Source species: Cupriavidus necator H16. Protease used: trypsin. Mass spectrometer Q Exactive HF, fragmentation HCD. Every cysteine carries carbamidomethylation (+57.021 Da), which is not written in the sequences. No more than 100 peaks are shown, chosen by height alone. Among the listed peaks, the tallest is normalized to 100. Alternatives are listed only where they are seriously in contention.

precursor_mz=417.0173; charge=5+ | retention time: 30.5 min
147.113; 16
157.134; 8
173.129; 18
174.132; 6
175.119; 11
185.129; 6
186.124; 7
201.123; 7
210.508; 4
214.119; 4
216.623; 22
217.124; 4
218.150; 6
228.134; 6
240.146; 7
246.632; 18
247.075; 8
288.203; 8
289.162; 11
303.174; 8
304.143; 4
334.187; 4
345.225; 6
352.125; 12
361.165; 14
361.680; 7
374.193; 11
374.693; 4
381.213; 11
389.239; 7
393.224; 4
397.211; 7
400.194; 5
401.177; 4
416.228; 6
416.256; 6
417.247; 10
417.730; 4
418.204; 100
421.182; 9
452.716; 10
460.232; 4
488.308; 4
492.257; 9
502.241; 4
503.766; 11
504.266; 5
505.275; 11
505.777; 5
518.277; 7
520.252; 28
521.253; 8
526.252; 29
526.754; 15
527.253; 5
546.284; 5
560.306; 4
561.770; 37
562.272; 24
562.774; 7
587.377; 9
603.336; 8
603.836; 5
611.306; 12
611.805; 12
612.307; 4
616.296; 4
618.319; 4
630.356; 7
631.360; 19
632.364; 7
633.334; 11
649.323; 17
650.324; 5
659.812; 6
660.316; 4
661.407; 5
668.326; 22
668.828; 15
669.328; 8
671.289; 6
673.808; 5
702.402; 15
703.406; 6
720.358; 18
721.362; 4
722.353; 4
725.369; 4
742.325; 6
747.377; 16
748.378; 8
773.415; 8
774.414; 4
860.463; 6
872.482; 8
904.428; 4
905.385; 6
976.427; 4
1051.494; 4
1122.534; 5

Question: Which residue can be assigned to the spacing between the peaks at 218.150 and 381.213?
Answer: Here the gap is 163.063, a match for tyrosine (Y) with its residue mass of 163.063.

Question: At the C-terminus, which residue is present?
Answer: Lysine [K].

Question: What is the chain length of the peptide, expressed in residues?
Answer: 18 residues in total.

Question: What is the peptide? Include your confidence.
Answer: LPEHGVINVAFHRDDYAK
Match probability: 0.99
Not ruled out: none close

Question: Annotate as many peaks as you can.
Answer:
  147.11 y1
  201.12 y2-NH3
  218.15 y2
  381.21 y3
  421.18 int(PEHG)
  452.72 y7(2+)
  520.25 int(PEHGV)
  521.25 int(PEHGV) M+1
  526.25 y8(2+)
  526.75 y8(2+) M+1
  527.25 y8(2+) M+2
  561.77 y9(2+)
  562.27 y9(2+) M+1
  562.77 y9(2+) M+2
  611.31 y10(2+)
  611.81 y10(2+) M+1
  612.31 y10(2+) M+2
  633.33 b6
  659.81 y11-NH3(2+)
  660.32 y11-NH3(2+) M+1
  668.33 y11(2+)
  668.83 y11(2+) M+1
  669.33 y11(2+) M+2
  860.46 b8
  904.43 y7
  1051.49 y8
  1122.53 y9